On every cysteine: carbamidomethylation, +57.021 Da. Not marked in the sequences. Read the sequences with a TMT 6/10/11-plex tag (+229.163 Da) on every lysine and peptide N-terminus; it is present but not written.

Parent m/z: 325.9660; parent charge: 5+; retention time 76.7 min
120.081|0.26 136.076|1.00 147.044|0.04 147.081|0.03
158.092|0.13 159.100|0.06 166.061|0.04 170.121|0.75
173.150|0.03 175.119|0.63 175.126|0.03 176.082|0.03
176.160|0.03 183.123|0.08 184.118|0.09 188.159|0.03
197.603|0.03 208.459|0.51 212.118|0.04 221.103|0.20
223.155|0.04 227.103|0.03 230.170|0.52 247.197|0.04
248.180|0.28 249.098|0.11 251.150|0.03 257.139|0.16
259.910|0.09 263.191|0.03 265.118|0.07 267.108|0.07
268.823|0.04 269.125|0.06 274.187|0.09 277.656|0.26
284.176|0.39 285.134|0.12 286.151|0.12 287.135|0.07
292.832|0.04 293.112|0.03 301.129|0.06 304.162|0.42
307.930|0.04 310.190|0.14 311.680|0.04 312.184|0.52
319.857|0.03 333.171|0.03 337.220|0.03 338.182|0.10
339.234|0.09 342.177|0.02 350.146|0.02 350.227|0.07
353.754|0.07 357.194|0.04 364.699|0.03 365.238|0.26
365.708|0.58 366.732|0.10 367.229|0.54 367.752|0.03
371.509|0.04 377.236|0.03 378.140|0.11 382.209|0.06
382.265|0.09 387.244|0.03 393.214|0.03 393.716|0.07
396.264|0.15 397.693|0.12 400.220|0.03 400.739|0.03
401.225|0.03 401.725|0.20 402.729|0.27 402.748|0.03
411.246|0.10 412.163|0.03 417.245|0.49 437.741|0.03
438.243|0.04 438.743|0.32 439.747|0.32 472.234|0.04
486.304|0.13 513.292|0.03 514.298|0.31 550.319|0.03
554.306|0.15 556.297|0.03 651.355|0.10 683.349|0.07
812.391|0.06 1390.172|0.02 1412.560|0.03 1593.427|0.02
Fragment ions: immonium F = 120.081, immonium Y = 136.076, y1-NH3 = 158.092, y1 = 175.119, b1++ = 184.118, intact tag = 230.170, y4++ = 277.656, y2-H2O = 286.151, y2-NH3 = 287.135, y2 = 304.162, y5-H2O++ = 333.171, a1 = 339.234, y5++ = 342.177, b1 = 367.229, y8+++ = 371.509, y6-H2O++ = 397.693, y3-NH3 = 400.220, y3 = 417.245, b5++ = 472.234, a2 = 486.304, b2 = 514.298, y4 = 554.306, b3 = 651.355, y5 = 683.349, y6 = 812.391
Likeliest peptide: HFHYEEHLER
Estimated probability: 99%
PTMs: only the fixed ones; Molecular formula: C71[13C]4H105N20[15N]O20; Theoretical neutral mass: 1624.7949 Da; Error: -0.8 ppm; Bond coverage: 9 of 9; From protein: Regulator of cell cycle RGCC (RGCC, Q9H4X1); Organism: Homo sapiens; Neutral mass: 1624.794 Da; Order not fixed by the main ion series: none

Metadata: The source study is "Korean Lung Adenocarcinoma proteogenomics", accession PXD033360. The sample was prepared from Homo sapiens. The sample: material: lung tissue; clinical group: never-smoker lung adenocarcinoma without EGFR or ALK alteration; extract: tryptic peptides, high-pH reversed-phase fraction, global proteome; fraction: 2. Peptides were produced with trypsin as the protease. Fragmentation by HCD; spectra measured on Q Exactive.